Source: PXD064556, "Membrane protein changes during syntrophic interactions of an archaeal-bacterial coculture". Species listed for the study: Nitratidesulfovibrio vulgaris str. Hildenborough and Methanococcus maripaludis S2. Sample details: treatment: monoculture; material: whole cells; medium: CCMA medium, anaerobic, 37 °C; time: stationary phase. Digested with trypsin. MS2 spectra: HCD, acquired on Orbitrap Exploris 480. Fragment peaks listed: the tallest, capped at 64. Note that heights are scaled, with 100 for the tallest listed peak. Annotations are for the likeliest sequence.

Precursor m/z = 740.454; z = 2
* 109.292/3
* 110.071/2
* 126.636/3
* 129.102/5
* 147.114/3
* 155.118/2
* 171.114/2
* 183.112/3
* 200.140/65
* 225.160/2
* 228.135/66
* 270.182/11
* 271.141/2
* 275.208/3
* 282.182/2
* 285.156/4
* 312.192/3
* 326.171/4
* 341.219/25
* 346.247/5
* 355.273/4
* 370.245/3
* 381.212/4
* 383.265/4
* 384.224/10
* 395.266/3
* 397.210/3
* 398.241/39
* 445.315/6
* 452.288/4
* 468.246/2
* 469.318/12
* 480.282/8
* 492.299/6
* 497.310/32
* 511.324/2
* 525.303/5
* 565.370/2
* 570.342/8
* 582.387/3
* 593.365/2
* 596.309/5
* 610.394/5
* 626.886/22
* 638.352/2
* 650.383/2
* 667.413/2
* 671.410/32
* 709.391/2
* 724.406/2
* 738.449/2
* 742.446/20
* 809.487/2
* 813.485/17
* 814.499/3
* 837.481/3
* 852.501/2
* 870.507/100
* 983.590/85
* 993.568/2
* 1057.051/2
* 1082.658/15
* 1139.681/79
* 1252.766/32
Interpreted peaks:
y1 +K 147.114
y2 +K 275.208
y3 +A 346.247
y4 +V 445.315
y6 +PE 671.410
y7 +A 742.446
y8 +A 813.485
y9 +G 870.507
y10 +I 983.590
y10++ 492.299
y11 +V 1082.658
y12 +G 1139.681
y12++ 570.342
y13 +I 1252.766
y13++ 626.886
b2 +NI 228.135
b3 +I 341.219
b4 +G 398.241
b5 +V 497.310
b6 +I 610.394
b7 +G 667.413
b8 +A 738.449
b9 +A 809.487
y1-H2O 129.102
y9-H2O 852.501
b4-NH3 381.212
b5-NH3 480.282
b6-NH3 593.365
b7-NH3 650.383
a2 200.140
a4 370.245
a5 469.318
int. IG 171.114
int. IGV 270.182
int. PEV 326.171
int. IIGV 383.265
int. APEV 397.210
int. PEVAK 525.303
Top hit: NIIGVIGAAPEVAKK, confident, 99%
Calculated monoisotopic mass: 1478.8821 Da
Matched intensity: 90%
Bond coverage: 12 of 14
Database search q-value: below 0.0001
From protein: F420-non-reducing hydrogenase subunit alpha (vhuA, Q6LWL5)
Residues: 128-142
Protein's organism: Methanococcus maripaludis
Precursor neutral mass: 1478.893 Da
Residues the ladder does not order: N1-I2, P10-E11